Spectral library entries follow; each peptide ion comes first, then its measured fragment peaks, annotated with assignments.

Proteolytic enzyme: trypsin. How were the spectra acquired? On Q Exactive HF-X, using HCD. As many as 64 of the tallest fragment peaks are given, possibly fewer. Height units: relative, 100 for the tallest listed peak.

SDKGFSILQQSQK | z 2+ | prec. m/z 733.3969
MZ 101.073 INT 5 Q immonium; MZ 129.104 INT 100 y1-H2O; MZ 130.088 INT 6 y1-NH3; MZ 141.104 INT 3
MZ 147.115 INT 14 y1; MZ 157.063 INT 2; MZ 175.074 INT 3 a2; MZ 203.069 INT 4 b2
MZ 216.101 INT 6 internal-QS; MZ 226.122 INT 11; MZ 242.153 INT 3 internal-LQ; MZ 244.132 INT 7 internal-DK
MZ 257.128 INT 2 internal-QQ; MZ 257.164 INT 4 y2-H2O; MZ 258.148 INT 6 y2-NH3; MZ 275.175 INT 6 y2
MZ 295.144 INT 3; MZ 313.155 INT 10 b3-H2O; MZ 331.166 INT 9 b3; MZ 355.165 INT 3
MZ 362.208 INT 20 y3; MZ 370.175 INT 13 b4-H2O; MZ 387.206 INT 2; MZ 388.188 INT 19 b4
MZ 431.732 INT 3; MZ 472.261 INT 4 y4-H2O; MZ 473.242 INT 8 y4-NH3; MZ 490.268 INT 16 y4
MZ 507.263 INT 11 a5; MZ 517.247 INT 3 b5-H2O; MZ 533.315 INT 3; MZ 535.258 INT 19 b5
MZ 600.318 INT 5 y5-H2O; MZ 601.304 INT 9 y5-NH3; MZ 604.278 INT 3 b6-H2O; MZ 618.328 INT 17 y5
MZ 622.290 INT 6 b6; MZ 623.854 INT 5 y11-NH3^2+; MZ 624.364 INT 2; MZ 632.365 INT 32 y11^2+
MZ 646.401 INT 3; MZ 689.875 INT 3 y12^2+; MZ 690.378 INT 3 y12^2+ isotope; MZ 707.380 INT 4 a7
MZ 714.387 INT 3 y6-NH3; MZ 715.383 INT 3; MZ 716.372 INT 4; MZ 717.363 INT 4 b7-H2O
MZ 724.387 INT 10 precursor-H2O^2+; MZ 724.887 INT 14 precursor-NH3^2+; MZ 731.414 INT 31 y6; MZ 735.376 INT 9 b7
MZ 844.499 INT 13 y7; MZ 848.461 INT 6 b8; MZ 914.510 INT 3 y8-NH3; MZ 918.492 INT 9
MZ 919.492 INT 14; MZ 931.532 INT 38 y8; MZ 976.525 INT 4 b9; MZ 1078.603 INT 15 y9
MZ 1104.572 INT 3 b10; MZ 1117.622 INT 2 y10-H2O; MZ 1118.606 INT 4 y10-NH3; MZ 1135.625 INT 43 y10
P(correct): 0.99

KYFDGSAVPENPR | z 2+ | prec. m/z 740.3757
MZ 101.109 INT 7 a1; MZ 120.082 INT 8 F immonium; MZ 129.104 INT 100; MZ 131.083 INT 8 internal-SA-CO
MZ 136.077 INT 12 Y immonium; MZ 147.115 INT 6; MZ 159.079 INT 32 internal-SA; MZ 175.121 INT 8 y1
MZ 202.085 INT 4; MZ 219.081 INT 7; MZ 226.121 INT 4; MZ 230.116 INT 9
MZ 231.152 INT 7; MZ 244.131 INT 4; MZ 247.146 INT 9; MZ 255.148 INT 4 y2-NH3
MZ 261.159 INT 15; MZ 272.175 INT 12 y2; MZ 274.158 INT 5 b2-H2O; MZ 275.142 INT 6 b2-NH3
MZ 283.147 INT 6; MZ 292.169 INT 16 b2; MZ 300.929 INT 5; MZ 334.109 INT 5
MZ 360.228 INT 5; MZ 386.220 INT 11 y3; MZ 421.230 INT 6 b3-H2O; MZ 439.240 INT 10 b3
MZ 460.180 INT 4; MZ 502.303 INT 5; MZ 554.268 INT 22 b4; MZ 577.271 INT 4
MZ 595.289 INT 6 y5-NH3; MZ 612.318 INT 85 y5; MZ 617.330 INT 4; MZ 618.331 INT 4
MZ 625.319 INT 10; MZ 698.324 INT 6 b6; MZ 711.390 INT 18 y6; MZ 722.357 INT 5
MZ 731.369 INT 14 precursor-H2O^2+; MZ 731.867 INT 17 precursor-NH3^2+; MZ 769.361 INT 7 b7; MZ 770.377 INT 7
MZ 779.398 INT 6; MZ 780.389 INT 4; MZ 781.401 INT 5; MZ 782.422 INT 21 y7
MZ 836.904 INT 4; MZ 840.430 INT 4; MZ 850.414 INT 4 b8-H2O; MZ 868.432 INT 26 b8
MZ 869.452 INT 18 y8; MZ 893.921 INT 4; MZ 918.490 INT 14; MZ 919.471 INT 4
MZ 926.480 INT 52 y9; MZ 950.955 INT 4; MZ 951.445 INT 4; MZ 994.469 INT 9
MZ 1041.509 INT 34 y10; MZ 1095.516 INT 4; MZ 1188.580 INT 53 y11; MZ 1351.644 INT 29 y12
P(correct): 0.99

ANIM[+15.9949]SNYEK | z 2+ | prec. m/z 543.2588
MZ 110.073 INT 19; MZ 120.082 INT 7; MZ 129.104 INT 29 y1-H2O; MZ 130.088 INT 16 y1-NH3
MZ 136.064 INT 23; MZ 136.077 INT 11 Y immonium; MZ 138.057 INT 10; MZ 141.068 INT 20
MZ 147.114 INT 27 y1; MZ 157.110 INT 10; MZ 157.135 INT 6; MZ 158.094 INT 7 a2
MZ 169.063 INT 28 b2-NH3; MZ 173.130 INT 6; MZ 175.121 INT 35; MZ 180.104 INT 7
MZ 186.090 INT 100 b2; MZ 187.146 INT 6; MZ 199.183 INT 6; MZ 200.142 INT 16 internal-NI-CO
MZ 209.106 INT 8; MZ 228.138 INT 7 internal-NI; MZ 240.137 INT 6; MZ 254.153 INT 17
MZ 258.148 INT 7 y2-H2O; MZ 276.159 INT 8 y2; MZ 282.147 INT 6 b3-NH3; MZ 299.175 INT 17 b3
MZ 300.933 INT 15; MZ 329.197 INT 10; MZ 337.192 INT 11; MZ 417.249 INT 6
MZ 417.302 INT 8; MZ 418.717 INT 6 y7-CH4SO^2+; MZ 439.226 INT 9 y3; MZ 446.211 INT 6 b4
MZ 450.717 INT 22 y7^2+; MZ 502.746 INT 7; MZ 512.187 INT 8 internal-M[+15.9949]SNY; MZ 520.806 INT 8
MZ 533.818 INT 6; MZ 534.224 INT 31; MZ 534.319 INT 36; MZ 553.269 INT 9 y4
MZ 593.336 INT 8; MZ 640.302 INT 64 y5; MZ 641.314 INT 12; MZ 679.430 INT 7
MZ 698.893 INT 23; MZ 723.344 INT 27 y6-CH4SO; MZ 749.916 INT 6; MZ 769.334 INT 7 y6-H2O
MZ 787.339 INT 69 y6; MZ 836.424 INT 20 y7-CH4SO; MZ 839.380 INT 7; MZ 849.391 INT 8
MZ 867.408 INT 6; MZ 871.516 INT 6; MZ 900.421 INT 23 y7; MZ 910.518 INT 14
MZ 927.534 INT 8; MZ 928.534 INT 14; MZ 961.444 INT 6; MZ 1025.438 INT 15
P(correct): 0.99

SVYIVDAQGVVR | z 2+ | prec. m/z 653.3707
MZ 101.073 INT 13 Q immonium; MZ 110.073 INT 3; MZ 120.083 INT 6; MZ 129.104 INT 7
MZ 130.088 INT 4; MZ 131.083 INT 3; MZ 136.078 INT 97 Y immonium; MZ 147.115 INT 11
MZ 159.079 INT 5; MZ 159.115 INT 46 a2; MZ 173.130 INT 6; MZ 175.074 INT 4
MZ 175.121 INT 10 y1; MZ 183.116 INT 4; MZ 185.167 INT 4; MZ 186.090 INT 3 internal-QG
MZ 187.110 INT 34 b2; MZ 201.126 INT 14; MZ 202.086 INT 3; MZ 203.069 INT 4
MZ 216.101 INT 3; MZ 217.140 INT 3; MZ 228.137 INT 4; MZ 229.121 INT 4
MZ 249.163 INT 45 internal-YI-CO; MZ 257.168 INT 3 y2-NH3; MZ 258.147 INT 5; MZ 274.191 INT 6 y2
MZ 275.174 INT 6; MZ 277.158 INT 25 internal-YI; MZ 292.134 INT 4; MZ 305.153 INT 12
MZ 312.160 INT 6; MZ 313.118 INT 6; MZ 350.175 INT 65 b3; MZ 376.228 INT 3 internal-VYI
MZ 388.261 INT 5; MZ 427.259 INT 7; MZ 430.283 INT 12 y4; MZ 435.266 INT 6 a4
MZ 445.249 INT 3 b4-H2O; MZ 463.262 INT 13 b4; MZ 542.810 INT 4; MZ 558.343 INT 11 y5
MZ 588.383 INT 6; MZ 629.381 INT 35 y6; MZ 701.464 INT 4; MZ 702.398 INT 3
MZ 744.410 INT 66 y7; MZ 773.425 INT 5; MZ 843.479 INT 100 y8; MZ 865.464 INT 4
MZ 866.463 INT 4; MZ 877.419 INT 12; MZ 887.534 INT 8; MZ 920.499 INT 4
MZ 956.564 INT 37 y9; MZ 974.565 INT 10; MZ 976.496 INT 3; MZ 1013.532 INT 4
MZ 1034.537 INT 4; MZ 1077.534 INT 6; MZ 1078.520 INT 5; MZ 1119.630 INT 25 y10
P(correct): 0.99

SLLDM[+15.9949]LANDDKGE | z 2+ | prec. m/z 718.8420
MZ 101.073 INT 12; MZ 104.055 INT 11 M immonium; MZ 110.073 INT 12; MZ 120.083 INT 100
MZ 127.052 INT 8; MZ 129.104 INT 87; MZ 136.077 INT 39; MZ 147.079 INT 17
MZ 147.115 INT 21; MZ 173.131 INT 90 a2; MZ 175.121 INT 10; MZ 185.167 INT 9
MZ 186.090 INT 17; MZ 199.183 INT 14; MZ 201.094 INT 10; MZ 201.126 INT 93 b2
MZ 205.084 INT 9 y2; MZ 207.116 INT 17; MZ 218.117 INT 11; MZ 226.122 INT 9
MZ 227.178 INT 23; MZ 235.112 INT 18; MZ 244.133 INT 20; MZ 244.164 INT 11
MZ 261.093 INT 9; MZ 263.072 INT 9; MZ 275.211 INT 47; MZ 307.144 INT 13
MZ 314.212 INT 10 b3; MZ 333.181 INT 17 y3; MZ 345.181 INT 21; MZ 364.168 INT 10
MZ 376.157 INT 19 internal-LDM[+15.9949]; MZ 390.241 INT 12; MZ 429.240 INT 9 b4; MZ 443.254 INT 11
MZ 444.262 INT 13; MZ 448.209 INT 15 y4; MZ 491.291 INT 21; MZ 492.292 INT 32
MZ 528.258 INT 34; MZ 558.268 INT 11 b5-H2O; MZ 563.237 INT 13 y5; MZ 568.131 INT 27
MZ 572.356 INT 19; MZ 590.371 INT 10; MZ 676.422 INT 23; MZ 677.282 INT 27 y6
MZ 700.462 INT 26; MZ 731.318 INT 8; MZ 748.319 INT 42 y7; MZ 861.404 INT 22 y8
MZ 909.435 INT 10; MZ 922.498 INT 10; MZ 958.451 INT 9; MZ 961.513 INT 9
MZ 988.542 INT 9; MZ 1008.441 INT 13 y9; MZ 1021.557 INT 11; MZ 1055.505 INT 29
MZ 1059.474 INT 9 y10-CH4SO; MZ 1123.475 INT 30 y10; MZ 1124.464 INT 12; MZ 1236.548 INT 17 y11
P(correct): 0.99